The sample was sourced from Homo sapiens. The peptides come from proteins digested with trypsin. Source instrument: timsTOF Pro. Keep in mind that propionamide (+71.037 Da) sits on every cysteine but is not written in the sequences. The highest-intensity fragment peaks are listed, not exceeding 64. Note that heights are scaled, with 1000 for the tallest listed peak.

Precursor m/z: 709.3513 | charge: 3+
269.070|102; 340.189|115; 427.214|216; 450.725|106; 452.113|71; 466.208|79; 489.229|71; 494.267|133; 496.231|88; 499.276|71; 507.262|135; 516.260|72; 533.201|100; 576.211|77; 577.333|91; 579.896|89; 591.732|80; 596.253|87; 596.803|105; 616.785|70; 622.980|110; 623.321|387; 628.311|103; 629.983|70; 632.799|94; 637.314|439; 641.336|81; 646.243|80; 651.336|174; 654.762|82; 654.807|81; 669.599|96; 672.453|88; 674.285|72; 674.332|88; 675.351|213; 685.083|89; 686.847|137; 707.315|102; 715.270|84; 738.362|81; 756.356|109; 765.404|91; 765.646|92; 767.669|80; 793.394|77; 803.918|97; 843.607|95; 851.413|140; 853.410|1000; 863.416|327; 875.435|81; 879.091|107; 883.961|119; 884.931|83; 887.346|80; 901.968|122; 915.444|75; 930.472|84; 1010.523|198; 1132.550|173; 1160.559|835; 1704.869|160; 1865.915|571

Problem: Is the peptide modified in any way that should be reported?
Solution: Yes. To be listed: acetylation on the N-terminus and oxidation on M16.

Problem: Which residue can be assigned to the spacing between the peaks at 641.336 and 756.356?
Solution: The residue mass of aspartate (D) is 115.027, which matches the gap of 115.020.

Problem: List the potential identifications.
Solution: (+42.01)-AFPHRPDAPELPDFSM(+15.99)LK
Chance of being right: 99%
Also possible: nothing close

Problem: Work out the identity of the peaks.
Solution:
internal-PEL 340.189
y7++ 427.214
y4 494.267
b9++ 516.260
y5-CH4SO 577.333
y10++ 596.803
y5-H2O 623.321
b11-H2O++ 628.311
b11++ 637.314
y5 641.336
b5 651.336
y13++ 738.362
y6 756.356
b15-H2O++ 851.413
y7 853.410
b7 863.416
y15++ 884.931
a10 1132.550
b10 1160.559
y15-CH4SO 1704.869
y16 1865.915

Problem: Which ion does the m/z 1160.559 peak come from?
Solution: The m/z 1160.559 peak is b10, meaning the first 10 residues (AFPHRPDAPE), charge 1+.

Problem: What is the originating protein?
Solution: Vacuolar protein sorting-associated protein 33B (VPS33B, Q9H267), residues 2 to 19.